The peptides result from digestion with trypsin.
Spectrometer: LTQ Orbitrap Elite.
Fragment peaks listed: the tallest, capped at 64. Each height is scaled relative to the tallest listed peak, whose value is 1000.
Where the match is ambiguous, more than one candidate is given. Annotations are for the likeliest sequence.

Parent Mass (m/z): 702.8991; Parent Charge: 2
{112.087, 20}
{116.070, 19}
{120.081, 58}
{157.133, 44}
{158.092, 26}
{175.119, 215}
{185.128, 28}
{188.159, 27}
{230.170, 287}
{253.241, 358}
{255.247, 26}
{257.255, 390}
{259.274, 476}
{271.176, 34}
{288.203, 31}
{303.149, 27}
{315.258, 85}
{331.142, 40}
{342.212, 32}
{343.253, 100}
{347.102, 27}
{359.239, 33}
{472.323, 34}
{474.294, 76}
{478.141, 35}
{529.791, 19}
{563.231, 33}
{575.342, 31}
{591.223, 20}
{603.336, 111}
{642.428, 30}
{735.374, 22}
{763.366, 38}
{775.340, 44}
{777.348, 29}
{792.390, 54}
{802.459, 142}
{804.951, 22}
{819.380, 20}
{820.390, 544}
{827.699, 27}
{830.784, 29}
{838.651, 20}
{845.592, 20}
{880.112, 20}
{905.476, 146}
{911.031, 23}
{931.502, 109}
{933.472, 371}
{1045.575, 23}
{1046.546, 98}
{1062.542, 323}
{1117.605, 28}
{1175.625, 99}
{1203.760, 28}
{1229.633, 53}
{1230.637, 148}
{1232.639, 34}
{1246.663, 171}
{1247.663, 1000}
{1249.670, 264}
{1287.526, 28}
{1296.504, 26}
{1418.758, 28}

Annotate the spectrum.
m/z 175.119: y1 +R
m/z 288.203: y2 +L
m/z 359.239: y3 +A
m/z 472.323: y4 +I
m/z 642.428: y6 +GI
m/z 802.459: y7 +C[Carbamidomethyl]
m/z 931.502: y8 +E
m/z 1062.542: y9 +M
m/z 343.253: b1 +[TMT6plex]-L
m/z 474.294: b2 +M
m/z 603.336: b3 +E
m/z 763.366: b4 +C[Carbamidomethyl]
m/z 820.390: b5 +G
m/z 933.472: b6 +I
m/z 158.092: y1-NH3
m/z 271.176: y2-NH3
m/z 342.212: y3-NH3
m/z 315.258: a1
m/z 575.342: a3
m/z 735.374: a4
m/z 792.390: a5
m/z 905.476: a6
m/z 331.142: C[Carbamidomethyl]GI internal
m/z 347.102: EC[Carbamidomethyl]G internal
m/z 478.141: MEC[Carbamidomethyl]G internal
m/z 112.087: Imm-R-NH3
m/z 230.170: cleaved tag

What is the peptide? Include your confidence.
[TMT6plex]-LMEC[Carbamidomethyl]GIIALR 0.99

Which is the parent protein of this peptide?
Stress-induced-phosphoprotein 1 (MGAL_10B006565, A0A8B6HJH3), residues 548 to 557.

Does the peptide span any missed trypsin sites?
No missed sites.

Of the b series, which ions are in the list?
b1, b2, b3, b4, b5 and b6.

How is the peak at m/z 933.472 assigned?
The signal at m/z 933.472 corresponds to b6, namely the first 6 residues (LMECGI), charge 1+.